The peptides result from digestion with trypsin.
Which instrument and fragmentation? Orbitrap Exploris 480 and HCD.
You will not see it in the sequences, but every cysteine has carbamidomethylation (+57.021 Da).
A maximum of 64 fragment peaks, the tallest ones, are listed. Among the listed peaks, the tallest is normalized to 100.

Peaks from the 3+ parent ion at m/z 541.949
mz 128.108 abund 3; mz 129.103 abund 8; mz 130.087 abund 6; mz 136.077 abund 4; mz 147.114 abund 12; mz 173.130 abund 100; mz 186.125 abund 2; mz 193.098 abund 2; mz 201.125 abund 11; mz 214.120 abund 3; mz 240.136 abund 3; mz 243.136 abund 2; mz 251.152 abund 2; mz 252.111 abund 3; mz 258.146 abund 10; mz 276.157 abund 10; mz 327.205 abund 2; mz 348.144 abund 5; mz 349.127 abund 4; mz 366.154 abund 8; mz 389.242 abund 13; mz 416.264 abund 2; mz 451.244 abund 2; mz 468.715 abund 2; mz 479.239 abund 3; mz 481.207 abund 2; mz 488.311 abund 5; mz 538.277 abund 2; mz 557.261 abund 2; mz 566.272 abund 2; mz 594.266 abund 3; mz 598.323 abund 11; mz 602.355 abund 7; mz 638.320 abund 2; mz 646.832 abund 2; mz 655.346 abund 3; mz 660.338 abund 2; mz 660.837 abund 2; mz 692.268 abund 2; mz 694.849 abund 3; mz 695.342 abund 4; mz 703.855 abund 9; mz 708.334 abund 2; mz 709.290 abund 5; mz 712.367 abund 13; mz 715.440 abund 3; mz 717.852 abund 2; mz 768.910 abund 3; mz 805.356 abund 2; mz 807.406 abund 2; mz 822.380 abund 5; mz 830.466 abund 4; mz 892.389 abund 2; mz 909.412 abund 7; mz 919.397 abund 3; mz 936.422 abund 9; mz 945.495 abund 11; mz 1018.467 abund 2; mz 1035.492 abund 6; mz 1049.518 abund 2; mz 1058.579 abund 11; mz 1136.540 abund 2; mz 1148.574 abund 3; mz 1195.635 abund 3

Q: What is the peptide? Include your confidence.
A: SLNNHLDDLNVLEK (confidence 0.99)

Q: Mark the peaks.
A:
129.103 y1-H2O
130.087 y1-NH3
147.114 y1
173.130 a2
186.125 internal-NV-CO
201.125 b2
214.120 internal-NV
243.136 internal-LE
251.152 internal-HL
252.111 internal-NH
258.146 y2-H2O
276.157 y2
327.205 internal-LNV
366.154 internal-NNH
389.242 y3
479.239 internal-LNNH
481.207 internal-HLDD
488.311 y4
538.277 a5
566.272 b5
598.323 y10(2+)
602.355 y5
646.832 y11-NH3(2+)
655.346 y11(2+)
703.855 y12-NH3(2+)
712.367 y12(2+)
715.440 y6
768.910 y13(2+)
830.466 y7
892.389 b8-NH3
909.412 b8
945.495 y8
1058.579 y9
1136.540 b10
1195.635 y10

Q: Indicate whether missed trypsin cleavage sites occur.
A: No, none.

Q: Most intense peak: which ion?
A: Peak m/z 173.130 -> a2: the first 2 residues (SL), charge 1+, minus CO.

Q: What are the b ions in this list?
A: b2, b5, b8 and b10.

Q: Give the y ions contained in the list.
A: y1, y2, y3, y4, y5, y6, y7, y8, y9, y10, y11, y12 and y13.